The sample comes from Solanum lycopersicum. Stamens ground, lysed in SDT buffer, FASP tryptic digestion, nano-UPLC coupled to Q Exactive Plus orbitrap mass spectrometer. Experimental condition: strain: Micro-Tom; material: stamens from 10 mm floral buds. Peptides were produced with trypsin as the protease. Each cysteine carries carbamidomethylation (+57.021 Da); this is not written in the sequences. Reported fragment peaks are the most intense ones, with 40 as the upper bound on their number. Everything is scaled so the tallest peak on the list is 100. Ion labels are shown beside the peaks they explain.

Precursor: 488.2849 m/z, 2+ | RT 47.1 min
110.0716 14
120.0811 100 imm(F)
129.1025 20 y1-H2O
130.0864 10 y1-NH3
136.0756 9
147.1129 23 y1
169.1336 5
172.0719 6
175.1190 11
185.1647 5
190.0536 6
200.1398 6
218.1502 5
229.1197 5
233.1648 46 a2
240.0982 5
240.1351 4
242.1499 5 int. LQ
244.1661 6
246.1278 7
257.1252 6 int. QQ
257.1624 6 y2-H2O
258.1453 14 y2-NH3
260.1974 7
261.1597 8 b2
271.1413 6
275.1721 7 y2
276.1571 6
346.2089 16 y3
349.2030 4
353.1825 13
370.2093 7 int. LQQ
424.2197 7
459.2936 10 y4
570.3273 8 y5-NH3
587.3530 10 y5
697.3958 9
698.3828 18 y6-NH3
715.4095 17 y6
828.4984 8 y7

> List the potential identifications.
FLQQLAQK
Confidence: 0.99

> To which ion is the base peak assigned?
Assignment for m/z 120.0811: imm(F), i.e. the immonium ion of phenylalanine.